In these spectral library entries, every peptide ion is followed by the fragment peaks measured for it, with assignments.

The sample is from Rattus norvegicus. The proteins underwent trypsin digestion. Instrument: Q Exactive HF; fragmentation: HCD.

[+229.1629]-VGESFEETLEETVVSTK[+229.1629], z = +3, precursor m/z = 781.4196
102.0554=14 <imm. E>
120.0812=24 <imm. F>
136.0756=6
175.1190=20
213.0872=12
215.1393=6 <internal TL>
230.1705=61 <whole tag>
241.0826=7 <internal EE-18>
243.1333=13 <internal LE>
259.0923=13 <internal EE>
304.3135=6
324.1186=15
329.2384=9 <b1>
342.1291=18
343.2549=7
365.2385=23
368.2283=12
376.2758=57 <y1>
393.2333=65
433.2975=7
455.2153=6
477.3241=35 <y2>
496.3013=7
504.2477=7
515.3049=6 <b3>
528.3359=12
545.7674=28
548.3545=18
554.7729=18
561.3550=6
564.3561=76 <y3>
571.3702=8
602.3103=31
611.3119=8
619.3304=7
627.3906=8
663.4245=100 <y4>
675.8288=8
687.4002=8
749.4062=16 <b5>
762.4935=17 <y5>
772.9351=6
774.4325=7
830.4954=6
863.5470=9 <y6>
878.4490=21 <b6>
931.4556=8
943.5726=7
994.5349=8
1007.4885=27 <b7>
1013.5779=6
1044.5314=8
1064.5569=12
1090.5219=22 <b8-18>
1108.5366=30 <b8>
1169.6692=62
1177.6445=8
1203.6134=6 <b9-18>
1221.6268=25 <b9>
1332.7378=9
1350.6605=10 <b10>
1403.7957=6
1404.7848=19
1562.7390=7 <b12-18>
Confidence: near certain, 99%